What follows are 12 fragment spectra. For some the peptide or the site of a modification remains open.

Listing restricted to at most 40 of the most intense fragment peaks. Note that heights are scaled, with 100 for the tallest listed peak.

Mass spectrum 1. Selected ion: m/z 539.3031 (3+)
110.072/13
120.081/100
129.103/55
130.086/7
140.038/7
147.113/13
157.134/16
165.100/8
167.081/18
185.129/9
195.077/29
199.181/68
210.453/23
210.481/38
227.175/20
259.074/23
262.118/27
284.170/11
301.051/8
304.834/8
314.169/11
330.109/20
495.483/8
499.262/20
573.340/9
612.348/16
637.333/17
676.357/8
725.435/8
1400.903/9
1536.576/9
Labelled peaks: y1 +K at 147.113 | y2 +H at 284.170 | y4 +SQ at 499.262 | y5 +L at 612.348 | y6 +L at 725.435 | b2 +IL at 227.175 | y1-H2O at 129.103 | y1-NH3 at 130.086 | a2 at 199.181 | int(FN) at 262.118 | imm(H) at 110.072 | imm(F) at 120.081
Hits:
1. ILFNFQQLLSQHK	99%
Cleavages seen: 6 of 12 | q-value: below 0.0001 | From protein: Malonate-semialdehyde dehydrogenase (iolA, P42412)

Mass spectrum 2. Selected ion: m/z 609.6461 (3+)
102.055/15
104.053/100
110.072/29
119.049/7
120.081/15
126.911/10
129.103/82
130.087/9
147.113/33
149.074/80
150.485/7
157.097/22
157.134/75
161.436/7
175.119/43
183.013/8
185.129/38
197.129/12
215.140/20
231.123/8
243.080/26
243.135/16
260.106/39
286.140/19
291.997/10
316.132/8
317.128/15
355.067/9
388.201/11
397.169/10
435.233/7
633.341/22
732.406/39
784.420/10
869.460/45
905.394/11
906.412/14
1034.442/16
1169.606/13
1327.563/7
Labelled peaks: y1 +R at 175.119 | y5 at 633.341 | y6 +V at 732.406 | y7 +H at 869.460 | y7++ at 435.233 | y10 +GDK at 1169.606 | y14++ at 784.420 | b2 +MQ at 260.106 | b3 +G at 317.128 | y3-NH3 at 388.201 | b2-NH3 at 243.080 | int(GV-CO) at 129.103 | int(GV) at 157.097 | int(EI-CO) at 215.140 | int(EI) at 243.135 | int(GVE) at 286.140 | imm(E) at 102.055 | imm(M) at 104.053 | imm(H) at 110.072
Hits:
1. MQGVEIGDKHVEVMVR	90%
Cleavages seen: 7 of 15 | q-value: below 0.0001 | From protein: DNA-directed RNA polymerase subunit beta' (rpoC, P37871)

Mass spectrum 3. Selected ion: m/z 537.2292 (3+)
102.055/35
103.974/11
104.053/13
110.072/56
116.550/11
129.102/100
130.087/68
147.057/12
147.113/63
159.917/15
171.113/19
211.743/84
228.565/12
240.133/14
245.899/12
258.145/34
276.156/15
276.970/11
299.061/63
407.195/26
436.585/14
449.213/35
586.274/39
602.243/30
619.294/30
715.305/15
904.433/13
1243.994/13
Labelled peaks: y1 +K at 147.113 | y2 +E at 276.156 | y3 +M at 407.195 | b3 +REY at 449.213 | b4 +H at 586.274 | b5 +E at 715.305 | b9++ at 602.243 | y1-H2O at 129.102 | y1-NH3 at 130.087 | y2-H2O at 258.145 | imm(E) at 102.055 | imm(M) at 104.053 | imm(H) at 110.072
Hits:
1. REYHEC[+71.0371]QADMEK	90%
From protein: Phage shock protein A homolog (ydjF, P54617)

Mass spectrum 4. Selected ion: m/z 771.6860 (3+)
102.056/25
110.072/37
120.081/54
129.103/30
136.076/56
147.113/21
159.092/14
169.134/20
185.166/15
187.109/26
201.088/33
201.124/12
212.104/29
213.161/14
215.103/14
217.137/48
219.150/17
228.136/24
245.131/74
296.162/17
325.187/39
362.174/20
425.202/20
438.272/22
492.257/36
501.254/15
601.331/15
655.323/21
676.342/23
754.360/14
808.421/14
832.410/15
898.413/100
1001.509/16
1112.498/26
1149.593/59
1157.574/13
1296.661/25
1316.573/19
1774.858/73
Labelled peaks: y4 at 492.257 | y5 +Y at 655.323 | y8 +GGE at 898.413 | y10 +DV at 1112.498 | b11 at 1316.573 | imm(E) at 102.056 | imm(Y) at 136.076 | imm(W) at 159.092
Hits:
1. WLGIDWDESVDVGGEYGPYR	90%
Cleavages seen: 5 of 19 | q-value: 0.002 | From protein: Glutamate--tRNA ligase (gltX, P22250)

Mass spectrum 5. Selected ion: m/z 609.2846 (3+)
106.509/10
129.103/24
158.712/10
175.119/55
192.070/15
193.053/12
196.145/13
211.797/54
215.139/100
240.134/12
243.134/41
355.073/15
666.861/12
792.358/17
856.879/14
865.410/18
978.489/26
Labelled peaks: y1 +R at 175.119 | y13++ at 792.358 | y14++ +E at 856.879 | b2 +IE at 243.134 | a2 at 215.139
Hits:
1. IEGADEEIREMSYQR	60%

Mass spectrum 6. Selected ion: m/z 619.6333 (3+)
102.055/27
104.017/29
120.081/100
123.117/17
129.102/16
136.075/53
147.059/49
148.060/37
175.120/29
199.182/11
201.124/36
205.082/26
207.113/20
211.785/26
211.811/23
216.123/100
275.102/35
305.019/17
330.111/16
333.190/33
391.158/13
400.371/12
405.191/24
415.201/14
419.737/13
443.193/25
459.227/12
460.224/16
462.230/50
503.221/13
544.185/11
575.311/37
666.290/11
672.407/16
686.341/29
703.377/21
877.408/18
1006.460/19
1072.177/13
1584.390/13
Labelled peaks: y1 +R at 175.120 | y3 +TG at 333.190 | y4 +E at 462.230 | y5 +L at 575.311 | y6 +Q at 703.377 | y7 +C[+71.0371] at 877.408 | y8 +E at 1006.460 | b3 +FQD at 391.158 | y6-NH3 at 686.341 | imm(E) at 102.055 | imm(F) at 120.081
Hits:
1. FQDFTLVEC[+71.0371]QLETGR	90%
From protein: Uncharacterized RNA pseudouridine synthase YlyB (ylyB, Q45480)

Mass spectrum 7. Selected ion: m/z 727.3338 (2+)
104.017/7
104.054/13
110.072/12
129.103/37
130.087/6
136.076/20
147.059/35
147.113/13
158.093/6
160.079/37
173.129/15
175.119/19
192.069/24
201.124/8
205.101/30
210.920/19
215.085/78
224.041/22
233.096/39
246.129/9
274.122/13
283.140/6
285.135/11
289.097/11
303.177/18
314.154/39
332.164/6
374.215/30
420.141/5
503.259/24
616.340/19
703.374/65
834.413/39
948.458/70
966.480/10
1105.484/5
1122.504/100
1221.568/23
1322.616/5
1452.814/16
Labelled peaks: y1 +R at 175.119 | y3 +GA at 303.177 | y4 +A at 374.215 | y5 +E at 503.259 | y6 +I at 616.340 | y7 +S at 703.374 | y8 +M at 834.413 | y9 +N at 948.458 | y10 +C[+71.0371] at 1122.504 | y11 +V at 1221.568 | y12 +T at 1322.616 | b2 +MT at 233.096 | b3 +V at 332.164 | y1-NH3 at 158.093 | y10-NH3 at 1105.484 | b2-H2O at 215.085 | b3-H2O at 314.154 | a2 at 205.101 | int(TV-CO) at 173.129 | int(TV) at 201.124 | int(VC[+71.0371]-CO) at 246.129 | int(VC[+71.0371]) at 274.122 | int(C[+71.0371]N) at 289.097 | imm(M) at 104.054
Hits:
1. MTVC[+71.0371]NMSIEAGAR	90%
From protein: 3-isopropylmalate dehydratase large subunit (leuC, P80858)

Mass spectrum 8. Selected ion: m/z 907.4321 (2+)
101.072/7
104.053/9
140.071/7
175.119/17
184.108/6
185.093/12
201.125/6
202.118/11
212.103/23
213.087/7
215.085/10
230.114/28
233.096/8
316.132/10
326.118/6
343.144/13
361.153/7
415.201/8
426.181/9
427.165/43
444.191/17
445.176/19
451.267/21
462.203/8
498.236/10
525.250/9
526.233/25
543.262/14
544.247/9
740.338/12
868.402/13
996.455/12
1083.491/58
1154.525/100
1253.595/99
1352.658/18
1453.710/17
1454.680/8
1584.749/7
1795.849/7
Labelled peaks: y1 +R at 175.119 | y3 +YL at 451.267 | y5 +C[+71.0371]D at 740.338 | y6 +Q at 868.402 | y7 +Q at 996.455 | y8 +S at 1083.491 | y9 +A at 1154.525 | y10 +V at 1253.595 | y11 +V at 1352.658 | y12 +T at 1453.710 | y13 +M at 1584.749 | b2 +QT at 230.114 | b3 +M at 361.153 | b4 +T at 462.203 | b2-H2O at 212.103 | b2-NH3 at 213.087 | b3-H2O at 343.144 | b4-H2O at 444.191 | b4-NH3 at 445.176 | b5-H2O at 543.262 | b5-NH3 at 544.247 | a1 at 101.072 | a2 at 202.118 | int(TV) at 201.125 | int(TM-H2O) at 215.085 | int(TM) at 233.096 | imm(M) at 104.053
Hits:
1. QTMTVVASQQC[+71.0371]DYLR	90%
From protein: Uncharacterized protein YsmA (ysmA, P11469)

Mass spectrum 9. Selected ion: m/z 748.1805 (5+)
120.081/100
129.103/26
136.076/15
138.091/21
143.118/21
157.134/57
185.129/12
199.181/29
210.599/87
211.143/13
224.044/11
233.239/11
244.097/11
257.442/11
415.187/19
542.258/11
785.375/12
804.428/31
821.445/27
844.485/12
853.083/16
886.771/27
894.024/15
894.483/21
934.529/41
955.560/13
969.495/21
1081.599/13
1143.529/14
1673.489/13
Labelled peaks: y19++ at 1143.529 | y22+++ +GLT at 853.083 | b7 at 821.445 | b8 +I at 934.529 | b9 +F at 1081.599 | y1-H2O at 129.103 | b7-NH3 at 804.428 | a2 at 199.181 | imm(F) at 120.081
Hits:
1. ILTEHLNIFVGLTDEAQHAEIMVEKEEDQKEK	60%

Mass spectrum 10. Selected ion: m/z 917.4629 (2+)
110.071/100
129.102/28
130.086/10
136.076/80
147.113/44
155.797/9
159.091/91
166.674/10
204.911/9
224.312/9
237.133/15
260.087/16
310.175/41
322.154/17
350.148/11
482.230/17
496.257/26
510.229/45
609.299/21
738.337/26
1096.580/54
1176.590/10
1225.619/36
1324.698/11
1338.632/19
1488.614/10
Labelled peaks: y1 +K at 147.113 | y2 +Y at 310.175 | y3 +W at 496.257 | y9 at 1096.580 | y10 +E at 1225.619 | y11 +V at 1324.698 | b3 +DGS at 260.087 | b5 +LH at 510.229 | b6 +V at 609.299 | b7 +E at 738.337 | y1-H2O at 129.102 | y1-NH3 at 130.086 | int(HV) at 237.133 | int(YW-CO) at 322.154 | int(YW) at 350.148 | imm(H) at 110.071 | imm(Y) at 136.076 | imm(W) at 159.091
Hits:
1. DGSLHVEPIAGVYWYK	90%
Cleavages seen: 7 of 15 | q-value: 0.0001 | From protein: Oligopeptide-binding protein OppA (oppA, P24141)

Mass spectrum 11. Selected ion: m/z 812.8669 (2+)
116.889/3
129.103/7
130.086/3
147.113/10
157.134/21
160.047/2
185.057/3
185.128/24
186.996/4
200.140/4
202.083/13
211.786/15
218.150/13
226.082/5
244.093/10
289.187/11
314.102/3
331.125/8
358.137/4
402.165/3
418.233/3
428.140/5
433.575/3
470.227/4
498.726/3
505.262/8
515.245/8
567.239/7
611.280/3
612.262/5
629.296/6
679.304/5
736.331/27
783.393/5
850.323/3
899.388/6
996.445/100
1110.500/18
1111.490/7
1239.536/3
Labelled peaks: y1 +K at 147.113 | y2 +A at 218.150 | y3 +A at 289.187 | y4 +E at 418.233 | y5 +S at 505.262 | y6 +C[+71.0371] at 679.304 | y7 +G at 736.331 | y8 +Y at 899.388 | y9 +P at 996.445 | y9++ at 498.726 | y10 +N at 1110.500 | y11 +E at 1239.536 | b2 +LA at 185.128 | b5 +SNE at 515.245 | b6 +N at 629.296 | y1-H2O at 129.103 | y1-NH3 at 130.086 | y2-H2O at 200.140 | b6-H2O at 611.280 | b6-NH3 at 612.262 | a2 at 157.134 | int(SN) at 202.083 | int(NE-H2O) at 226.082 | int(NE) at 244.093 | int(SNE) at 331.125 | int(NEN) at 358.137 | int(ASNE) at 402.165
Hits:
1. LASNENPYGC[+71.0371]SEAAK	90%
From protein: Histidinol-phosphate aminotransferase (hisC, P17731)

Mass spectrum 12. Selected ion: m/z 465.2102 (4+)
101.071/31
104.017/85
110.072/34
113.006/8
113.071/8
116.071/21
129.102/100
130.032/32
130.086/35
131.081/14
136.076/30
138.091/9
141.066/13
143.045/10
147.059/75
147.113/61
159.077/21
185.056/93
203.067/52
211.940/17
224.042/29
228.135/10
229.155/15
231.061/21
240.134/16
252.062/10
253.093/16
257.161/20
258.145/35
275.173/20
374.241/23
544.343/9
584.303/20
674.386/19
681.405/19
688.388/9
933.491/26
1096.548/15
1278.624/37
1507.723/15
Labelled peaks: y1 +K at 147.113 | y2 +Q at 275.173 | y2++ at 138.091 | y3 +V at 374.241 | y5 +GI at 544.343 | y6 +H at 681.405 | y8 +HD at 933.491 | y9 +Y at 1096.548 | y10++ +A at 584.303 | b2 +DD at 231.061 | y1-H2O at 129.102 | y1-NH3 at 130.086 | y2-H2O at 257.161 | y2-NH3 at 258.145 | y11-NH3 at 1278.624 | a2 at 203.067 | imm(Q) at 101.071 | imm(H) at 110.072 | imm(Y) at 136.076
Hits:
1. DDC[+71.0371]GTQAYHDHGIVQK	90%
From protein: Delta-aminolevulinic acid dehydratase (hemB, P30950)

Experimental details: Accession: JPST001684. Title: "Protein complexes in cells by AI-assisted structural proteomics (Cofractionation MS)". The sample originates from Bacillus subtilis subsp. subtilis str. 168. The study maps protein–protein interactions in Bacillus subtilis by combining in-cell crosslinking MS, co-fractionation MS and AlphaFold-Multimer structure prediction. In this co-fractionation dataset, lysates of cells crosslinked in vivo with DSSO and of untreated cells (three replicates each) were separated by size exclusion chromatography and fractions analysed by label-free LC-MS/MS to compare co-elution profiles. The sample was digested using trypsin. Spectra were acquired on Q Exactive.